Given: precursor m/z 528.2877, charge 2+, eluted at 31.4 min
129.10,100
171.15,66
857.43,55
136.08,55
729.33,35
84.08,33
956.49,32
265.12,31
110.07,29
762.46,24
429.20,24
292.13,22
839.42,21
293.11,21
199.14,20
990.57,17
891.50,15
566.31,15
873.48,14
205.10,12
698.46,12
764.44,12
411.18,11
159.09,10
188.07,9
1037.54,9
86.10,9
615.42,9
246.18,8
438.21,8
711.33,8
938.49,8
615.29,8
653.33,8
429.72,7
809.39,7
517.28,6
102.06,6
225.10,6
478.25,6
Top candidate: VVKNSVHSW
Match probability: 99%
Explained intensity: 49% | Bond coverage: 6 of 8 | Organism: Homo sapiens | Stretches of unproven order: S5-H7
Peak annotations:
- 84.08: imm. K-17
- 110.07: imm. H
- 159.09: imm. W
- 171.15: a2
- 199.14: b2
- 205.10: y1
- 225.10: int(HS)
- 292.13: y2
- 411.18: y3-18
- 438.21: int(NSVH)
- 615.29: y5
- 711.33: y6-18
- 729.33: y6
- 764.44: b7
- 839.42: y7-18
- 857.43: y7
- 938.49: y8-18
- 956.49: y8
Probably co-isolated: YEM(ox)GKIAKV (2+), giving y2 246.18, b2 293.11, y6 615.42, y7 762.46, b7 809.39, y8 891.50

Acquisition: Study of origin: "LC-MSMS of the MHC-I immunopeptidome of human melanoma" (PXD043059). Sample from Homo sapiens. Protease: none. Measured on orbitrap.